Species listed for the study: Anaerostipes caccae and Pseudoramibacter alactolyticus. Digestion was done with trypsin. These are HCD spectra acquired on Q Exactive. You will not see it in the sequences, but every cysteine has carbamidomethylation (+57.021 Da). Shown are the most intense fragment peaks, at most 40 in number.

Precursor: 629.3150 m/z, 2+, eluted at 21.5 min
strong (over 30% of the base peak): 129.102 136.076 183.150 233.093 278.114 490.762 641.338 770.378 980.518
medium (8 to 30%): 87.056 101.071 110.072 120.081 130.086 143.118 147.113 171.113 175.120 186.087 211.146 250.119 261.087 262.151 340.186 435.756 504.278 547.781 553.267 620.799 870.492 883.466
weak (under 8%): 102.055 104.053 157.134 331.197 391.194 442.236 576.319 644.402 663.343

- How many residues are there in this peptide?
  A total of 10 residues.

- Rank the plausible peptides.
  * YNPIEHIESR	very high

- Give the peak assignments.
  immonium N 87.06, immonium E 102.06, immonium H 110.07, immonium Y 136.08, y1 175.12, internal-PI-CO 183.15, internal-PI 211.15, a2 250.12, b2-NH3 261.09, y2 262.15, b2 278.11, internal-PIE 340.19, y3 391.19, y7(2+) 442.24, y8(2+) 490.76, y4 504.28, y9(2+) 547.78, parent-NH3(2+) 620.80, y5 641.34, y6 770.38, y7 883.47, y8 980.52

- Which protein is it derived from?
  RelA/SpoT domain protein (ANACAC_02585, B0MG75, Anaerostipes caccae), residues 47 to 56.

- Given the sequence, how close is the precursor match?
  Calc. m/z 629.3148, error +0.4 ppm.